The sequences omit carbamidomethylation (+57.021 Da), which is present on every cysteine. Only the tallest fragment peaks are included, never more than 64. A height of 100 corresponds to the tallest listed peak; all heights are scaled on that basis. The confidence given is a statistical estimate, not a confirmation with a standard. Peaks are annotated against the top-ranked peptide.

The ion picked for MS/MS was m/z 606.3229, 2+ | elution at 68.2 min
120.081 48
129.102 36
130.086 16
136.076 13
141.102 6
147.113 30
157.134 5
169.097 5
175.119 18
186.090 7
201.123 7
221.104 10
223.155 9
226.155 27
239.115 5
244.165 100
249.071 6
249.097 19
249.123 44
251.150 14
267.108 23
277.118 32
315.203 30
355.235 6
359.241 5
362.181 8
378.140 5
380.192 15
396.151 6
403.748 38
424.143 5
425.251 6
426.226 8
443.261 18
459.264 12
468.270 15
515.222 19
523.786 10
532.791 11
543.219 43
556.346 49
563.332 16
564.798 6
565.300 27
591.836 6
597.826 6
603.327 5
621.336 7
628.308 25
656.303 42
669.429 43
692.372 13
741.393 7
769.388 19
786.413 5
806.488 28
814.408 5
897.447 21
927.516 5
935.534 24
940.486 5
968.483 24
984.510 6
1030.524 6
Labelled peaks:
  120.08 Imm-F
  129.10 y1-H2O
  130.09 y1-NH3
  141.10 AP-CO internal
  147.11 y1
  169.10 AP internal
  223.16 HI-CO internal
  226.16 y2-H2O
  239.12 EH-CO internal
  244.17 y2
  249.10 EH-H2O internal
  249.12 a2
  251.15 HI internal
  267.11 EH internal
  277.12 b2
  315.20 y3
  355.24 IIQ internal
  362.18 EHI-H2O internal
  378.14 Q[Deamidated]EH-H2O internal
  380.19 EHI internal
  396.15 Q[Deamidated]EH internal
  403.75 y7²⁺
  425.25 y4-H2O
  443.26 y4
  459.26 y8-H2O²⁺
  468.27 y8²⁺
  515.22 a4
  523.79 y9-H2O²⁺
  532.79 y9²⁺
  543.22 b4
  556.35 y5
  628.31 a5
  656.30 b5
  669.43 y6
  741.39 a6
  769.39 b6
  806.49 y7
  897.45 b7
  935.53 y8
  940.49 a8
  968.48 b8
Peptide call: FQ[Deamidated]EHIIQAPK
Match confidence: 0.99
Mods: deamidation on Q2 | Monoisotopic mass: 1210.6346 Da | Error: -2.8 ppm | Cleavages seen: 9 of 9 | Organism: Homo sapiens | Order not fixed by the main ion series: none

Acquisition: Biological source: Homo sapiens. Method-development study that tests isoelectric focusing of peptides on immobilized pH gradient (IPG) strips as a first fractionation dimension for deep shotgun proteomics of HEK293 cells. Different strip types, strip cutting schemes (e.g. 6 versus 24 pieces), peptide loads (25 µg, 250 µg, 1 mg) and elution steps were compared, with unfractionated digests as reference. Sample details: run type: fraction series; strain: HEK293; material: cells; dose: 250 µg peptide; fraction: 06. Proteolysis was carried out with trypsin. Acquired with HCD fragmentation.